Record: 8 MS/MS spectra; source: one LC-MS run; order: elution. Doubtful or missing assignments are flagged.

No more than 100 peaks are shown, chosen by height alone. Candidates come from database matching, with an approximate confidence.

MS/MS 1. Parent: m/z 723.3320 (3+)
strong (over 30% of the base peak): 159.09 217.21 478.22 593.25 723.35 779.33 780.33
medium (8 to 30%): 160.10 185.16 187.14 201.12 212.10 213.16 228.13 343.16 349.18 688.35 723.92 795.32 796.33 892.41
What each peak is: nothing assigned
ID: not identified

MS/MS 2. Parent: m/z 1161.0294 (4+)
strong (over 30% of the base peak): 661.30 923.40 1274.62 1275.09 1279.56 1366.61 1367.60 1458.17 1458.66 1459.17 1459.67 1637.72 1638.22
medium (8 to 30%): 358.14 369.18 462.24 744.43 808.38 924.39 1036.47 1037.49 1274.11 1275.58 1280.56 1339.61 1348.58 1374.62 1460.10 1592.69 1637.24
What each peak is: nothing assigned
ID: no confident match

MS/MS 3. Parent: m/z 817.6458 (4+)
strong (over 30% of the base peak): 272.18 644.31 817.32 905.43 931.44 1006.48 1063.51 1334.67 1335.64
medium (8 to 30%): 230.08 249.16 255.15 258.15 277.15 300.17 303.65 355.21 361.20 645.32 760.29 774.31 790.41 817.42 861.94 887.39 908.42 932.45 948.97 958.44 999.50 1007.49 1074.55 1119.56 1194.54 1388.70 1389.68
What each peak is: nothing assigned
ID: unknown

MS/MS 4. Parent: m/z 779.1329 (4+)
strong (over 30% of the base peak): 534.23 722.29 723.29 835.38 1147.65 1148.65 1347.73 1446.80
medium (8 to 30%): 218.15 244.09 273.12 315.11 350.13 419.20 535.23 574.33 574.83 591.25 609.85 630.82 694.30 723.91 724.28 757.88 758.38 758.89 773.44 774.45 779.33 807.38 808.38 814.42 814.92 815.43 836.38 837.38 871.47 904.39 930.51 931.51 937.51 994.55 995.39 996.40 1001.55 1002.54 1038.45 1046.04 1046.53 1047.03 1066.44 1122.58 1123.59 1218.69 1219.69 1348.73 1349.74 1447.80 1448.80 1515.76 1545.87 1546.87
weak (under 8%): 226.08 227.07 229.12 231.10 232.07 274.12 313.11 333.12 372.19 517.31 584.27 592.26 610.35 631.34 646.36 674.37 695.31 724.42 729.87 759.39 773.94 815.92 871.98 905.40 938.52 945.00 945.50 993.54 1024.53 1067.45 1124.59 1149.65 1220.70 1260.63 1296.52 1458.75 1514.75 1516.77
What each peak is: nothing assigned
ID: no peptide assigned

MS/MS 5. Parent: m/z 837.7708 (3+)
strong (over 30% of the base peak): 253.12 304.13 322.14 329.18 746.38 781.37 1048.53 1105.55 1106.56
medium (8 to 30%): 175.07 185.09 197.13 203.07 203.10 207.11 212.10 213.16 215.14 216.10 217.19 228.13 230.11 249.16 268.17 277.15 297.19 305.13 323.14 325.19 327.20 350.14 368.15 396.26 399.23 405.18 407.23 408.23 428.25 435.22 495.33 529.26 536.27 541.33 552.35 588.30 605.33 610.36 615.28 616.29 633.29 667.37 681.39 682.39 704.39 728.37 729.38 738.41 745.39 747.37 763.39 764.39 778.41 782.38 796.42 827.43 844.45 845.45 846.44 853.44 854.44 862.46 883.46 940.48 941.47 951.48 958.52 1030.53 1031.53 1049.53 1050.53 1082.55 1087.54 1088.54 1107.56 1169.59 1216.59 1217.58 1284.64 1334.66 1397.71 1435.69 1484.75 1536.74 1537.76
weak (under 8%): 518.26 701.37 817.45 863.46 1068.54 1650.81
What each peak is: nothing assigned
ID: no reliable match

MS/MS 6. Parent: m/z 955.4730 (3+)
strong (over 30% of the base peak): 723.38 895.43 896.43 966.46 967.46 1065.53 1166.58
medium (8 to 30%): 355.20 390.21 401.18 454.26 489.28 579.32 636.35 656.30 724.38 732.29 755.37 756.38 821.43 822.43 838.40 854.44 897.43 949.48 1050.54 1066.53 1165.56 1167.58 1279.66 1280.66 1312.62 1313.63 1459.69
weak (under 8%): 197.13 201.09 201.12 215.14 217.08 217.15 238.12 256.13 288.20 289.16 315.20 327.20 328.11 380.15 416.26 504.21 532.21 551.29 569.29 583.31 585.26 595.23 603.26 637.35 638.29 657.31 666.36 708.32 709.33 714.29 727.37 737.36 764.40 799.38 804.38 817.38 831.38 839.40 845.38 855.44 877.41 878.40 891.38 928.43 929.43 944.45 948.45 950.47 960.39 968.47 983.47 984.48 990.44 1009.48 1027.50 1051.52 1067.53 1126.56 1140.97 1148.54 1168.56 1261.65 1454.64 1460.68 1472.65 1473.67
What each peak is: nothing assigned
ID: none found
Some peaks fit a peptide that may have been co-isolated: SEYSQIGGSVPDDGFAEIDGDGYFFDTQGQFVTNR (4+, m/z 955.43): 217.08 [b2+], 289.16 [y2+], 380.15 [b3+], 390.21 [y3+], 489.28 [y4+], 595.23 [b5+], 636.35 [y5+], 708.32 [b6+], 764.40 [y6+], 821.43 [y7+], 1050.54 [y9+], 1165.56 [y10+], 1312.62 [y11+], 1459.69 [y12+]

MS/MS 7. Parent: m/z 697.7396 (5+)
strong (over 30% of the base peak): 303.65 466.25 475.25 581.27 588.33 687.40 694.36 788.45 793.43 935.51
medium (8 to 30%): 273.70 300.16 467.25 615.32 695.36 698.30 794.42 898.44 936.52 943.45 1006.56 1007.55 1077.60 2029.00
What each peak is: nothing assigned
ID: unidentified
Some peaks fit a peptide that may have been co-isolated: ALHDNFSIKEGLM(ox)TTIHAYTGDQMVLDGPHR (5+, m/z 697.54): 466.25 [y4+], 581.27 [y5+], 694.36 [y6+], 793.43 [y7+], 898.44 [b8+]

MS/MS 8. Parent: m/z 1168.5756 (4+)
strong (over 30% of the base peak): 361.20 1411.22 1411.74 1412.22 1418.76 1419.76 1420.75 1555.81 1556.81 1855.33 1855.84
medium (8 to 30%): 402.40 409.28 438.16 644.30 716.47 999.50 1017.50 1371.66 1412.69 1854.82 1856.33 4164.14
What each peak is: nothing assigned
ID: unknown

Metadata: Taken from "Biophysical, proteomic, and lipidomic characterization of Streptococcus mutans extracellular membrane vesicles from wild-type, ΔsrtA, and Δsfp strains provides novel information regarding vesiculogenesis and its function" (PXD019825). Species sampled: Streptococcus mutans serotype C. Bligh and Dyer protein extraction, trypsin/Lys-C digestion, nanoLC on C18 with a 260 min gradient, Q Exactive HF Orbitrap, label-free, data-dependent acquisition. The proteins had been digested by trypsin. The spectra were recorded on Q Exactive HF.